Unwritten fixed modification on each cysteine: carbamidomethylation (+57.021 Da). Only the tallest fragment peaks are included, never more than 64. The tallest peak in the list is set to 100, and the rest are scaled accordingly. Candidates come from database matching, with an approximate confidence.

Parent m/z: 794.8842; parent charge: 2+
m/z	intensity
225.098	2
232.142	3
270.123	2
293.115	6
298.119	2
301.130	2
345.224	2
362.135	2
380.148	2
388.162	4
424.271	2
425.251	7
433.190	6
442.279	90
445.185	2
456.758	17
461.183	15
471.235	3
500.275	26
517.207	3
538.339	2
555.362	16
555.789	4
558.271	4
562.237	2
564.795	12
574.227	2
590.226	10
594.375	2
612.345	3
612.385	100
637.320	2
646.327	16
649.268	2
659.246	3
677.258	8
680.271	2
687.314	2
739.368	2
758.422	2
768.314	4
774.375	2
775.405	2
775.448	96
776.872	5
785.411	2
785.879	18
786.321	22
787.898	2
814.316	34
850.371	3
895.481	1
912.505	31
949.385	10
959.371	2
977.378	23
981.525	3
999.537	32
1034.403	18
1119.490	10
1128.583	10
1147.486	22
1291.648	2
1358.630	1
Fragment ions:
225.10	int. SH
232.14	y2
270.12	a2
293.12	int. YE
298.12	b2
301.13	int. HY
345.22	y3
362.14	int. YES-H2O
380.15	int. YES
388.16	int. SHY
424.27	y4-H2O
425.25	y4-NH3
433.19	a3
442.28	y4
445.19	int. SHYG
456.76	y8^2+
461.18	b3
471.24	int. HYGL
500.28	y9^2+
517.21	int. YESH
538.34	y5-NH3
555.36	y5
555.79	y10-H2O^2+
564.80	y10^2+
590.23	b4
612.39	y6
637.32	y11-H2O^2+
646.33	y11^2+
659.25	b5-H2O
677.26	b5
739.37	y12^2+
758.42	y7-NH3
775.45	y7
785.88	parent-H2O^2+
786.32	a6
814.32	b6
895.48	y8-NH3
912.51	y8
949.39	a7
959.37	b7-H2O
977.38	b7
981.53	y9-H2O
999.54	y9
1034.40	b8
1119.49	a9
1128.58	y10
1147.49	b9
1291.65	y11
Interpretation: (-17.03)-QWYESHYGLPLGR, 0.99
Mass error: +4.3 ppm
Backbone bonds with an ion: 11 of 12
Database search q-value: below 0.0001
Observed mass: 1587.754 Da

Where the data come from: This sample is of Adineta vaga origin. Sample details: material: whole animal soluble protein extract. Digestion: trypsin. Instrument: timsTOF Pro.